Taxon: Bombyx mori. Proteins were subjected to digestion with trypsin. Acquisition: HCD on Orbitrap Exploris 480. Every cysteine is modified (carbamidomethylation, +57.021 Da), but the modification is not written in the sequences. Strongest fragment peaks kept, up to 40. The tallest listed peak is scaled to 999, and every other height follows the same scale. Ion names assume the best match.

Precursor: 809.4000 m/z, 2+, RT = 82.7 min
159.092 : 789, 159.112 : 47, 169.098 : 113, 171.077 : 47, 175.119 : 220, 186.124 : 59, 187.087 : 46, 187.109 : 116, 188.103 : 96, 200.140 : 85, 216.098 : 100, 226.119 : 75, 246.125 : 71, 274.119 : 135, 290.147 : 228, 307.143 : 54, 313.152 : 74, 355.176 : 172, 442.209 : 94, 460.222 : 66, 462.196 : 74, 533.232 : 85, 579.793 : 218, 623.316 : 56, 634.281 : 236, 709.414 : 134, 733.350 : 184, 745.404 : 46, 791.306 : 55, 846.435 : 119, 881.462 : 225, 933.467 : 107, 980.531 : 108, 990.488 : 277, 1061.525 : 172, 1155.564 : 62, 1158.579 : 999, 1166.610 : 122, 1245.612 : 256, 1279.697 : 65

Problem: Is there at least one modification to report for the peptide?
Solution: None.

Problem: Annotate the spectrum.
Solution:
- y1, 175.119
- y2, 290.147
- y4, 462.196
- y5, 533.232
- y6, 634.281
- y7, 733.350
- y8, 846.435
- y9, 933.467
- y10, 990.488
- y11, 1061.525
- y12, 1158.579
- y12++, 579.793
- y13, 1245.612
- b2, 187.109
- b4, 460.222
- b2-H2O, 169.098
- b3-H2O, 355.176
- b4-H2O, 442.209
- a2, 159.112
- internal-AGS, 216.098
- internal-PAG, 226.119
- internal-SW-CO, 246.125
- internal-SW, 274.119
- internal-SPAG, 313.152
- immonium W, 159.092

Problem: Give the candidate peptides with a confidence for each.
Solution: VSWSPAGSLVTAGDDR
Confidence: confident, 99%

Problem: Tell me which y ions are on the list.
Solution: y1, y2, y4, y5, y6, y7, y8, y9, y10, y11, y12 and y13.

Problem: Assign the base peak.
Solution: m/z 1158.579 is y12: the last 12 residues (PAGSLVTAGDDR), charge 1+.

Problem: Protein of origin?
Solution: Cytoplasmic dynein 1 intermediate chain (101741734, A0A8R2LX95), residues 623 to 638.